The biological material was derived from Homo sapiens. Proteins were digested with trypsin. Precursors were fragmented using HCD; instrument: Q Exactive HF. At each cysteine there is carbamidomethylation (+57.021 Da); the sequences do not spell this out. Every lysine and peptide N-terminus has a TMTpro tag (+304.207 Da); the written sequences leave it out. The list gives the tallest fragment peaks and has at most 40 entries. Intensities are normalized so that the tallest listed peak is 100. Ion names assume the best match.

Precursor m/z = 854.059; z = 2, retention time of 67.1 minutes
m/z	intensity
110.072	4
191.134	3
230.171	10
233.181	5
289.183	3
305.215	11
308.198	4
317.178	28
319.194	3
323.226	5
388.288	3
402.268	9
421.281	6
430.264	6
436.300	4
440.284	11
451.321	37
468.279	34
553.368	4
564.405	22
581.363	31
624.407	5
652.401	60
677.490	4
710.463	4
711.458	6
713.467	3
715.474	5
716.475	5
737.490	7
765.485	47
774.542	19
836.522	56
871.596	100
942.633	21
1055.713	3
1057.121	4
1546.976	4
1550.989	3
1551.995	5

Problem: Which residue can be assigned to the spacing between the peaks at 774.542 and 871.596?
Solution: With a residue mass of 97.053, proline (P) matches the gap of 97.054.

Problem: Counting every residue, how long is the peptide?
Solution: The peptide is 10 residues long.

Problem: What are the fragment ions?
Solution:
y1 +K: 451.321
y2 +I: 564.405
y3 +I: 677.490
y4 +P: 774.542
y5 +P: 871.596
y5++: 436.300
y6 +A: 942.633
y7 +I: 1055.713
b1 +Y: 468.279
b2 +L: 581.363
b3 +A: 652.401
b4 +I: 765.485
b5 +A: 836.522
a1: 440.284
a2: 553.368
a3: 624.407
a4: 737.490
internal PPI: 308.198
internal PPII: 421.281
cleaved tag: 305.215

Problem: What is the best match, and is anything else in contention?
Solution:
- YLAIAPPIIK, 99%